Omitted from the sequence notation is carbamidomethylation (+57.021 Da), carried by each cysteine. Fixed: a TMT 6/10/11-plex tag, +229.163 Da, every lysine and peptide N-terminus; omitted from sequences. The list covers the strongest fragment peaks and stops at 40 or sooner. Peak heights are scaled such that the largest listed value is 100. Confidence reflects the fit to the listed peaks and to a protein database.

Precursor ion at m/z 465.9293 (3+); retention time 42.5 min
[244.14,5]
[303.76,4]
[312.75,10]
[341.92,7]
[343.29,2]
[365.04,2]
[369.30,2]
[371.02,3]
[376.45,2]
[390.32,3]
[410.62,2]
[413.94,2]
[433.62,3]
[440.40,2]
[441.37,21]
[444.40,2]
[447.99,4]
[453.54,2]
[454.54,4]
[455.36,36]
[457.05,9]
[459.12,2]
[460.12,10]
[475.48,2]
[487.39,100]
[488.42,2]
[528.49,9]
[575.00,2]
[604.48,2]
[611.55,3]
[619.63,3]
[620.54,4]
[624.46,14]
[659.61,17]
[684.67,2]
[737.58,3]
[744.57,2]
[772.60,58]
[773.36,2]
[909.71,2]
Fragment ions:
390.32  y3 +NTR
487.39  y4 +P
624.46  y5 +H
312.75  y5 2+
737.58  y6 +L
369.30  y6 2+
343.29  b1 +I
528.49  b3 +QG
659.61  b4 +M
772.60  b5 +L
909.71  b6 +H
455.36  b6 2+
611.55  b9 2+ +PNT
460.12  precursor-H2O 3+
488.42  y4 M+1
Best candidate: IQGMLHPNTR, 99%
Monoisotopic mass: 1394.7655 Da
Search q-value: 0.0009
Taxon: Mus musculus
Measured neutral mass: 1394.766 Da
Order not fixed by the main ion series: Q2-G3, N8-T9

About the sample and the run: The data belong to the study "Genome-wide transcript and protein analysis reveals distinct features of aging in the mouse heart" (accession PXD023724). Species: Mus musculus. Recorded for this sample: strain: Diversity Outbred; material: heart; mixed in run: 10 mice of ages 6, 12 and 18 months, both sexes. Proteins were cut into peptides with trypsin. The spectra come from Orbitrap Fusion, and fragmentation was by CID. Fragment m/z values are accurate only to about 0.5.